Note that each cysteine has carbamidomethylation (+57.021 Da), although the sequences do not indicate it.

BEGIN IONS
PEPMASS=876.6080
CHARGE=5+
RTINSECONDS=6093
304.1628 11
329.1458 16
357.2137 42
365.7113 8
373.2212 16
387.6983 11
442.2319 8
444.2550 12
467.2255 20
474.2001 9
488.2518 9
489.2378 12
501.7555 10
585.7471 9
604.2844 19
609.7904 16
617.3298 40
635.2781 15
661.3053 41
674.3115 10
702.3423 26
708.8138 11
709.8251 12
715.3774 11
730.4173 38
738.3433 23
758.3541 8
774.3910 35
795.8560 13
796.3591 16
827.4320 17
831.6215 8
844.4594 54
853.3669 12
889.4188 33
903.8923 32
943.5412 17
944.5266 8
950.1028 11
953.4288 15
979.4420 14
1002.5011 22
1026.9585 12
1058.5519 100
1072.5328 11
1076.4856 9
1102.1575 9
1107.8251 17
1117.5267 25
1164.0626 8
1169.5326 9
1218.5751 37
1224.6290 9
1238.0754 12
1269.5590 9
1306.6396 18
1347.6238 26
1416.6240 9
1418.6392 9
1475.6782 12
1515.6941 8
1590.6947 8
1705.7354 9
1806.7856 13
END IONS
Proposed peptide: KLDPYLNVDPGTMSPFEHGEVFVTDDGAETDLDLGHYER
Match probability: 0.99
PTMs: none
Chemical formula: C193H284N48O67S
Bond coverage: 25 of 38
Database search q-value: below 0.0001
Species: Paracoccus denitrificans
Residues whose order the peaks leave open: K1-D3, P4-Y5, V8-D9, P10-S14, P15-H18, G19-E20, E38-R39
Assignments:
- 304.1628: y2
- 329.1458: NVD internal
- 357.2137: b3
- 365.7113: b6^2
- 387.6983: y6^2
- 442.2319: LNVD internal
- 467.2255: y3
- 474.2001: PGTMS internal
- 488.2518: PYLN internal
- 489.2378: LDPY internal
- 501.7555: y8^2
- 604.2844: y4
- 609.7904: y10^2
- 617.3298: b5
- 661.3053: y5
- 674.3115: y11^2
- 702.3423: PYLNVD internal
- 709.8251: y12^2
- 730.4173: b6
- 738.3433: y13^2
- 774.3910: y6
- 795.8560: y14^2
- 796.3591: y14^2+i
- 827.4320: b7-17
- 844.4594: b7
- 853.3669: y15^2
- 889.4188: y7
- 903.8923: y16^2
- 950.1028: y25^3
- 953.4288: y17^2
- 1002.5011: y8
- 1026.9585: y18^2
- 1058.5519: b9
- 1076.4856: y19^2
- 1107.8251: y30^3
- 1117.5267: y9
- 1164.0626: b21^2
- 1169.5326: y21^2
- 1218.5751: y10
- 1347.6238: y11
- 1418.6392: y12
- 1475.6782: y13
- 1590.6947: y14
- 1705.7354: y15
- 1806.7856: y16
Probable second peptide in the scan: ELGFSFDELAEAAPTR/2 at m/z 876.93, with y3 373.2212, y4 444.2550, y7 715.3774, y10 1072.5328

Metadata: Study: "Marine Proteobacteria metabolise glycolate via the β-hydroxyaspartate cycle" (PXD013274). This one is from Paracoccus denitrificans PD1222. Recorded for this sample: strain: PD1222; material: cells; time: mid-exponential phase; extract: SDS lysate, tryptic peptides (SP3). The sample was digested using trypsin. Analysis was carried out on Q Exactive.